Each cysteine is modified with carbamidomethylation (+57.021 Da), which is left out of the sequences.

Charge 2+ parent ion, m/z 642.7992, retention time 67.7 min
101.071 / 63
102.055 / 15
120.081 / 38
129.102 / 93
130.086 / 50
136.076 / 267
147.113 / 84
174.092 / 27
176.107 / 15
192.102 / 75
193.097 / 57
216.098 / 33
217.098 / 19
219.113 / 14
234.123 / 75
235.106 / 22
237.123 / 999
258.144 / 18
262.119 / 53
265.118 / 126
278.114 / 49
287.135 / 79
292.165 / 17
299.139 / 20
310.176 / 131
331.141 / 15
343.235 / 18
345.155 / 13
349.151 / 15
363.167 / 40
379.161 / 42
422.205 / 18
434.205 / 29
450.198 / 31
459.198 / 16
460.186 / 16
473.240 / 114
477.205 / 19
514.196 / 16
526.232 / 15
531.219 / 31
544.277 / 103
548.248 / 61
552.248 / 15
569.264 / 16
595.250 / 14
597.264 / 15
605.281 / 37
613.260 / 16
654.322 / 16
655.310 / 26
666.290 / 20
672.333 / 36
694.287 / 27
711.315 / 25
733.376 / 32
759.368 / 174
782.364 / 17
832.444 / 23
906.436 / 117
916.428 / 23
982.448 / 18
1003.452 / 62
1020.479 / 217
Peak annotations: 237.123 a2 | 136.076 Y immonium | 1020.479 y8 | 759.368 y6 | 310.176 y2 | 265.118 b2 | 906.436 y7 | 473.240 y3 | 544.277 y4 | 129.102 y1-H2O | 147.113 y1 | 287.135 int(SQA) | 234.123 int(NF-CO) | 101.071 Q immonium | 1003.452 y8-NH3 | 262.119 int(NF) | 130.086 y1-NH3 | 278.114 int(YN) | 379.161 b3 | 363.167 int(FSQ) | 120.081 F immonium | 672.333 y5 | 216.098 int(SQ) | 450.198 int(SQAY) | 434.205 int(FSQA) | 655.310 y5-NH3 | 235.106 int(FS) | 217.098 int(FS-H2O) | 292.165 y2-H2O | 613.260 b5 | 331.141 int(NFS-H2O) | 526.232 b4 | 349.151 int(NFS) | 595.250 b5-H2O | 345.155 int(FSQ-H2O)
Possible peptides: {"TYNFSQAYYK": "confident, 99%"}
Modifications: none | Formula: C61H81N13O18 | Theoretical neutral mass: 1283.5823 Da | Matched intensity: 82% | Backbone bonds with an ion: 8 of 9 | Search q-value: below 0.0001 | Taxon: Helicobacter cinaedi | Stretches of unproven order: T1-Y2

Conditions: Species: Helicobacter cinaedi CCUG 18818 = ATCC BAA-847. Experimental condition: strain: ATCC BAA-847. The digesting enzyme was trypsin. The mass spectrometer used for acquisition was Q Exactive HF.